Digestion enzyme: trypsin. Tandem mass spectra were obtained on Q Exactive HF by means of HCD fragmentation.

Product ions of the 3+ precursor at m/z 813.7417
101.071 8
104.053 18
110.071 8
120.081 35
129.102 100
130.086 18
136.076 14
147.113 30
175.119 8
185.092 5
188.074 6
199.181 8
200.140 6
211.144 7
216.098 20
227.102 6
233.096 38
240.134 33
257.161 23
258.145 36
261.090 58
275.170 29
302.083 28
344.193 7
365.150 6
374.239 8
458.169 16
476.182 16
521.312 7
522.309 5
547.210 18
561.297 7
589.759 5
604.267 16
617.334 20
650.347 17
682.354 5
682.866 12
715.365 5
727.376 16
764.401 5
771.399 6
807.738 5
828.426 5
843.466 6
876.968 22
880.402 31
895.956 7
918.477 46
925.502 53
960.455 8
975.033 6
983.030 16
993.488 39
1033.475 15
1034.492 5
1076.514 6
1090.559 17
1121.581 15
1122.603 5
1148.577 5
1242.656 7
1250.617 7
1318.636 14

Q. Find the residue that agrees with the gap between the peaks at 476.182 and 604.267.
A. The gap is 128.085, which matches lysine (K), residue mass 128.095.

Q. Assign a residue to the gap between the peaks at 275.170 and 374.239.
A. The gap equals 99.069 and corresponds to valine (V), which has a residue mass of 99.068.

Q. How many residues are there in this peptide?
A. Residue count: 20.

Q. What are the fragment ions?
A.
129.102	y1-H2O+
261.090	b2+
918.477	y15++
993.488	y8+
233.096	a2+
258.145	y2-NH3+
120.081	immonium F
880.402	y7+
147.113	y1+
275.170	y2+
257.161	y2-H2O+
216.098	int(SQ)
130.086	y1-NH3+
104.053	immonium M
650.347	y5+
476.182	b4+
604.267	b5+
458.169	b4-H2O+
1121.581	y9+
1033.475	b17++
1318.636	b11+
374.239	y3+
101.071	immonium Q
211.144	int(PI)
1250.617	y10+
344.193	int(SQK)
561.297	y9++
521.312	y4+
771.399	b13-H2O++
1076.514	b9+
682.354	y11++
807.738	p-H2O+++
715.365	b12-NH3++

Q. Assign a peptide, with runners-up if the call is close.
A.
* MESQKPIFDLEKLDDEFVQK (0.99)

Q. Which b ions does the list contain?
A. b2, b4, b5, b9, b11 and b17.

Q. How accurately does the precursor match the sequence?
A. From the calculated m/z, 813.7419, an error of -0.3 ppm follows.